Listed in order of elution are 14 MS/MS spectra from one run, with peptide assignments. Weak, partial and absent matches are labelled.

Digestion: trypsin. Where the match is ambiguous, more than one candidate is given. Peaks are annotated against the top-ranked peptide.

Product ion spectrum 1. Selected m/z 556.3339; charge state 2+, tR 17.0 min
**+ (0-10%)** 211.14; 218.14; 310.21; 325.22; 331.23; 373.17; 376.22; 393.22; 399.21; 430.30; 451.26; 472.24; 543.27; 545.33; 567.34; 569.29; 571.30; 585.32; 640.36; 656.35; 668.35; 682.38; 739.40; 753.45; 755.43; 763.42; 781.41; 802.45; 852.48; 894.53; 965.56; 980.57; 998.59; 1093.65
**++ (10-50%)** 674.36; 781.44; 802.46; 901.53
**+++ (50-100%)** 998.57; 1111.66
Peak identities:
- 331.23: y3 +IAK
- 430.30: y4 +V
- 545.33: y5 +D
- 674.36: y6 +E
- 802.46: y7 +K
- 901.53: y8 +V
- 451.26: y8^2
- 998.59: y9 +P
- 310.21: b3 +LPV
- 567.34: b5 +KE
- 682.38: b6 +D
- 781.44: b7 +V
- 894.53: b8 +I
- 965.56: b9 +A
- 656.35: y6-H2O
- 393.22: y7-NH3^2
- 980.57: y9-H2O
- 763.42: b7-H2O
- 753.45: a7
- 373.17: internal KED
- 472.24: internal VKED
- 569.29: internal PVKED
Peptide: LPVKEDVIAK
Confidence: 0.99
Runners-up: none found
Molecular formula: C51H90N12O15; Theoretical neutral mass: 1110.6649 Da; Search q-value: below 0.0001

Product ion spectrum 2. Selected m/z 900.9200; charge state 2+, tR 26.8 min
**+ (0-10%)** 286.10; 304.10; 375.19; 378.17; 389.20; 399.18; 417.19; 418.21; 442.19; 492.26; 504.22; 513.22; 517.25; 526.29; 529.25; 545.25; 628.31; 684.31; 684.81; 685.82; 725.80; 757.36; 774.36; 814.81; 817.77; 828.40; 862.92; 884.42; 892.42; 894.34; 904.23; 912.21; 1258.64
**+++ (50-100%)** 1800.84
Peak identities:
- 378.17: y3 +C(+57.02)AK
- 628.31: y5 +HL
- 757.36: y6 +E
- 304.10: b3 +STD
- 417.19: b4 +L
- 545.25: b5 +Q
- 684.31: y12-NH3^2
- 286.10: b3-H2O
- 399.18: b4-H2O
- 389.20: a4
- 517.25: a5
- 684.81: y12-NH3^2+i
Peptide: STDLQSPESVEHLC(+57.02)AK
Confidence: 0.90
Runners-up: none found
Molecular formula: C74H121N21O29S; Theoretical neutral mass: 1799.8360 Da; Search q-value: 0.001

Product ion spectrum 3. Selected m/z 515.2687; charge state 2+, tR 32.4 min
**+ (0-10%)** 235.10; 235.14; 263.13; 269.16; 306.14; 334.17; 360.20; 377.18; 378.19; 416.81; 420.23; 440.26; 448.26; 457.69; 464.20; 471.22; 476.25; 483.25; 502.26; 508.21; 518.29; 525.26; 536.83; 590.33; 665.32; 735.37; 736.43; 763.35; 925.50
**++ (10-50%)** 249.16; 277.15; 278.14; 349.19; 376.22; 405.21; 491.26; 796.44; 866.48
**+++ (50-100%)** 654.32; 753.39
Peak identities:
- 349.19: y3 +AMK
- 420.23: y4 +A
- 491.26: y5 +A
- 654.32: y6 +Y
- 753.39: y7 +V
- 866.48: y8 +L
- 277.15: b2 +YL
- 376.22: b3 +V
- 249.16: a2
- 306.14: internal YAA
- 405.21: internal VYAA
Peptide: YLVYAAAMK
Confidence: 0.99
Runners-up: none found
Molecular formula: C49H76N10O12S; Theoretical neutral mass: 1028.5365 Da; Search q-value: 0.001

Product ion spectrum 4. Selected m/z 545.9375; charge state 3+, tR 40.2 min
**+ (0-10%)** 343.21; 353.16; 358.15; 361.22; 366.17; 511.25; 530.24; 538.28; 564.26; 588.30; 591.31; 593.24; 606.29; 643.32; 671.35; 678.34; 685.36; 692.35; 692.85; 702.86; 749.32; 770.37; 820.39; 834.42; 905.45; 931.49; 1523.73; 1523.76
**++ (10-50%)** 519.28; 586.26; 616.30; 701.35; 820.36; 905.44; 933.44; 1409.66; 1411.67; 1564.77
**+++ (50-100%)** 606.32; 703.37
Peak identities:
- 361.22: y3 +SVR
- 519.28: y5 +GT
- 606.32: y6 +S
- 703.37: y7 +P
- 931.49: y9 +DI
- 591.31: y11^2 +HL
- 701.35: y13^2 +GY
- 1564.77: y14 +Y
- 820.36: b7
- 933.44: b8 +I
- 343.21: y3-H2O
- 588.30: y6-H2O
- 685.36: y7-H2O
- 692.35: y13-H2O^2
- 692.85: y13-NH3^2
- 905.45: a8
- 358.15: internal GYH
Peptide: AYGYHLDIPSGTSVR
Confidence: 0.99
Runners-up: none found
Molecular formula: C73H110N20O23; Theoretical neutral mass: 1634.8053 Da; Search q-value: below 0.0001

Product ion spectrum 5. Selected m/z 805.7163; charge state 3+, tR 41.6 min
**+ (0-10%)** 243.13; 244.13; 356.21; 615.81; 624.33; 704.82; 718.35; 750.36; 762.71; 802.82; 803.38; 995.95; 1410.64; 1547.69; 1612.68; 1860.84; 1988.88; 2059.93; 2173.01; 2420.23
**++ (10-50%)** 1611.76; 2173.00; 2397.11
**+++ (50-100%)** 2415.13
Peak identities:
- 750.36: y6
- 1410.64: y11
- 1547.69: y12 +H
- 1860.84: y15 +NAQ
- 1988.88: y16 +Q
- 2059.93: y17 +A
- 2173.01: y18 +L
- 762.71: y19^3 +L
- 243.13: b2 +EL
- 356.21: b3 +L
- 615.81: b11-H2O^2
- 2415.13: precursor
Peptide: ELLAQNAQHKDWAC(+57.02)TEELMK
Confidence: 0.90
Runners-up: none found
Molecular formula: C103H163N29O34S2; Theoretical neutral mass: 2414.1359 Da; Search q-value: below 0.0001

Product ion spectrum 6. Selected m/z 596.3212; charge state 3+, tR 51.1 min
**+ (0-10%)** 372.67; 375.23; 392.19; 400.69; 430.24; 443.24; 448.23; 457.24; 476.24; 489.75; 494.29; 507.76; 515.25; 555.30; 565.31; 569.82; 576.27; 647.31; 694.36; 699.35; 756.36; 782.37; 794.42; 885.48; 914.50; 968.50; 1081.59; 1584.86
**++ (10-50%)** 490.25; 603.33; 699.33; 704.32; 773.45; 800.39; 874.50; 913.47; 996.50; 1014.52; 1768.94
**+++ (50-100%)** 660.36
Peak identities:
- 660.36: y5
- 773.45: y6 +I
- 874.50: y7 +T
- 494.29: y8^2 +L
- 800.39: b8
- 913.47: b9 +L
- 1014.52: b10 +T
- 996.50: b10-H2O
- 885.48: a9
Peptide: IAADPAFNLTIDELRK
Confidence: 0.90
Runners-up: none found
Molecular formula: C80H131N21O25; Theoretical neutral mass: 1785.9625 Da; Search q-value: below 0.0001

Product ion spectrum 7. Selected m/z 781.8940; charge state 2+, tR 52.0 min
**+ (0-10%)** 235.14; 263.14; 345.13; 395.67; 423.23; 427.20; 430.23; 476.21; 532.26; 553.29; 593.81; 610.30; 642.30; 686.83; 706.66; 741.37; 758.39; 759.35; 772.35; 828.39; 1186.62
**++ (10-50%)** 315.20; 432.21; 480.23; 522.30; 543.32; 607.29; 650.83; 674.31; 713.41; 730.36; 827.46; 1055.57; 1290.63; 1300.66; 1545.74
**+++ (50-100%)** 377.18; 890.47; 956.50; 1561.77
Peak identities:
- 430.23: y4
- 543.32: y5 +L
- 713.41: y7 +GI
- 827.46: y8 +N
- 956.50: y9 +E
- 1055.57: y10 +V
- 1186.62: y11 +M
- 593.81: y11^2
- 1300.66: y12 +N
- 650.83: y12^2
- 263.14: b2 +YV
- 377.18: b3 +N
- 607.29: b5 +MV
- 235.14: a2
Peptide: YVNMVENGILDPAK
Confidence: 0.99
Runners-up: none found
Molecular formula: C69H111N17O22S; Theoretical neutral mass: 1561.7810 Da; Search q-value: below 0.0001

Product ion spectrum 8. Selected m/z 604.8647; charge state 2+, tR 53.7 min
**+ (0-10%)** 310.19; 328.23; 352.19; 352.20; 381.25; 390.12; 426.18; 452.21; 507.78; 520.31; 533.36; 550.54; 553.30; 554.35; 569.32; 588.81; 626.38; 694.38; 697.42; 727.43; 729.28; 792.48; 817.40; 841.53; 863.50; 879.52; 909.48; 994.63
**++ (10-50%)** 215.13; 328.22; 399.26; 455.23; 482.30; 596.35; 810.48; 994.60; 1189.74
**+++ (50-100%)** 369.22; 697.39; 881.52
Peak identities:
- 369.22: y3 +PPR
- 482.30: y4 +L
- 596.35: y5 +N
- 697.39: y6 +T
- 810.48: y7 +I
- 881.52: y8 +A
- 994.60: y9 +L
- 554.35: y10^2 +L
- 328.23: b3 +TLL
- 399.26: b4 +A
- 727.43: b7 +ITN
- 352.20: y3-NH3
- 792.48: y7-H2O
- 863.50: y8-H2O
- 381.25: b4-H2O
Peptide: TLLAITNLPPR
Confidence: 0.50
Runners-up: TLIAITNLPPR [0.50]
I/L variants: identical fragment masses.

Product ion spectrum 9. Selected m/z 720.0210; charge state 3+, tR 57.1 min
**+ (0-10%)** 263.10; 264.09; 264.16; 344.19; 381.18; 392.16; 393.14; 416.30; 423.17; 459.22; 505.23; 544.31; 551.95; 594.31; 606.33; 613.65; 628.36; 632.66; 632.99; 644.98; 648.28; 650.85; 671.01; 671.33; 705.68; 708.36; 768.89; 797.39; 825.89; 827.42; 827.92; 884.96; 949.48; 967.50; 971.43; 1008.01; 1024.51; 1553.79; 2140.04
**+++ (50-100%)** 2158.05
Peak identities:
- 594.31: y10^2
- 650.85: y11^2 +L
- 708.36: y12^2 +D
- 827.42: y14^2 +TH
- 632.66: y16^3 +EL
- 263.10: b2 +FD
- 505.23: b4 +EL
- 971.43: b8
- 2158.05: precursor
- 632.99: y16^3+i
- 827.92: y14^2+i
Peptide: FDELTHDLVEMTAEPVRR
Confidence: 0.60
Runners-up: none found

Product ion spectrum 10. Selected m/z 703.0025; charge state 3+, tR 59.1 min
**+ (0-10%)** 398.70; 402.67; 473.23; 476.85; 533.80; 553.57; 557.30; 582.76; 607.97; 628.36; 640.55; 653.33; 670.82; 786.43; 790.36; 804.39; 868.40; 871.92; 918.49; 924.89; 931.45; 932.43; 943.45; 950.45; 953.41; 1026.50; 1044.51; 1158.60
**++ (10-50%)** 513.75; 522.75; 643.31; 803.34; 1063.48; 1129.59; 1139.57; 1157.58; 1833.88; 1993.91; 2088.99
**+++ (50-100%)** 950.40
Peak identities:
- 643.31: y5
- 803.34: y6 +C(+57.02)
- 950.40: y7 +F
- 1063.48: y8 +L
- 582.76: y9^2 +T
- 1833.88: y15
- 1993.91: y16 +C(+57.02)
- 943.45: b8
- 1044.51: b9 +T
- 522.75: b9^2
- 1157.58: b10 +L
- 790.36: b13^2 +FC(+57.02)D
- 398.70: b7-H2O^2
- 1026.50: b9-H2O
- 513.75: b9-H2O^2
- 1139.57: b10-H2O
- 1129.59: a10
Peptide: LC(+57.02)VRPTSETLFC(+57.02)DFYAK
Confidence: 0.99
Runners-up: none found
Molecular formula: C94H143N23O28S2; Theoretical neutral mass: 2105.9914 Da; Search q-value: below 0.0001

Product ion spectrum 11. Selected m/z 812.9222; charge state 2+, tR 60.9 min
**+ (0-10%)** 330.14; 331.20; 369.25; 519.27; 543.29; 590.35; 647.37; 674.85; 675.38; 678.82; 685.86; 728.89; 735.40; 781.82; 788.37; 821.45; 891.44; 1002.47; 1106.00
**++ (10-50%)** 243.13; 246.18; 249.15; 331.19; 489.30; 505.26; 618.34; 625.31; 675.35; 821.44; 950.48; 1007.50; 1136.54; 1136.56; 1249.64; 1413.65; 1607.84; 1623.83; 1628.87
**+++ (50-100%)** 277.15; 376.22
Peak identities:
- 246.18: y2 +VK
- 821.44: y7
- 950.48: y8 +E
- 1007.50: y9 +G
- 1136.54: y10 +E
- 1249.64: y11 +I
- 625.31: y11^2
- 674.85: y12^2 +V
- 277.15: b2 +LY
- 376.22: b3 +V
- 489.30: b4 +I
- 618.34: b5 +E
- 675.38: b6 +G
- 891.44: b8 +ES
- 249.15: a2
- 590.35: a5
- 647.37: a6
- 505.26: internal YVIE
Peptide: LYVIEGESPYDIVK
Confidence: 0.99
Runners-up: none found
Molecular formula: C76H117N15O24; Theoretical neutral mass: 1623.8396 Da; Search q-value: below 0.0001

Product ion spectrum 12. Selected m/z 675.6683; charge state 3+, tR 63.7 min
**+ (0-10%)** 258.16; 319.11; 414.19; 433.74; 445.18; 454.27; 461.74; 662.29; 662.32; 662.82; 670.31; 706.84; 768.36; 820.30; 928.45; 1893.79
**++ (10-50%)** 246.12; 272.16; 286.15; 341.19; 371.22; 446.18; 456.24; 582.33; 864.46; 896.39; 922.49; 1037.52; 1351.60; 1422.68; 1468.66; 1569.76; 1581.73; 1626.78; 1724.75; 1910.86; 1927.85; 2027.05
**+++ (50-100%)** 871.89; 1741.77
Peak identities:
- 896.39: y7
- 662.32: y11^2
- 1422.68: y12 +V
- 1569.76: y13 +F
- 1626.78: y14 +G
- 456.24: b5
Peptide: IGDIGFVSNIIENHDEPR
Confidence: 0.90
Runners-up: none found
Molecular formula: C88H137N25O30; Theoretical neutral mass: 2023.9963 Da; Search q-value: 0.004

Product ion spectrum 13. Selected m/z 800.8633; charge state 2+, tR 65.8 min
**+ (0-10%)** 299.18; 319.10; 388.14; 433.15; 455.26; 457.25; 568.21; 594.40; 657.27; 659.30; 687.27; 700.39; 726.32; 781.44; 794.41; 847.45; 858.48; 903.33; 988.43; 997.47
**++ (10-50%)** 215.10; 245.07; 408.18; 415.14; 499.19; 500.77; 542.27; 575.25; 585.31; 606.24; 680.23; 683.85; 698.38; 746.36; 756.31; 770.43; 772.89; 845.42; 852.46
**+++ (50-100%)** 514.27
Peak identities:
- 514.27: y5
- 585.31: y6 +A
- 698.38: y7 +L
- 845.42: y8 +M(+15.99)
- 499.19: b5
- 756.31: b7 +WA
- 903.33: b8 +M(+15.99)
- 852.46: y9-CH4SO
Peptide: (-17.03)-QLGC(+57.02)GWAM(+15.99)LAPGNAR
Confidence: 0.90
Runners-up: none found
Molecular formula: C68H105N21O20S2; Theoretical neutral mass: 1599.7286 Da; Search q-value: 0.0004; Protein: Scavenger receptor cysteine-rich domain-containing protein DMBT1 (DMBT1, Q9UGM3); Species: Homo sapiens

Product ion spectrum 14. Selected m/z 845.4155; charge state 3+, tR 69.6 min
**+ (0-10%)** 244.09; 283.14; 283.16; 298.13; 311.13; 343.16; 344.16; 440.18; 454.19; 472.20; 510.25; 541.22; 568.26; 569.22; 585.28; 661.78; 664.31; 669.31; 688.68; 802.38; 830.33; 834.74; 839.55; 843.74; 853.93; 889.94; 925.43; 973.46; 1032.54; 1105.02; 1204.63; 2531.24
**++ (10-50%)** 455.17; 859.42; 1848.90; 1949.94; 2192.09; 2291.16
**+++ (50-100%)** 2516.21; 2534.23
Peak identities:
- 510.25: y4
- 853.93: y14^2
- 1848.90: y16 +AA
- 1949.94: y17 +T
- 2192.09: y19 +EL
- 2291.16: y20 +V
- 244.09: b2 +QD
- 343.16: b3 +V
- 472.20: b4 +E
- 585.28: b5 +L
- 454.19: b4-H2O
- 455.17: b4-NH3
- 568.26: b5-NH3
- 669.31: b6-NH3
- 925.43: b9-H2O
- 802.38: b15-H2O^2
- 2534.23: precursor
Peptide: QDVELTAADLHELADQFKAEYK
Confidence: 0.90
Runners-up: none found
Molecular formula: C112H172N28O39; Theoretical neutral mass: 2533.2336 Da; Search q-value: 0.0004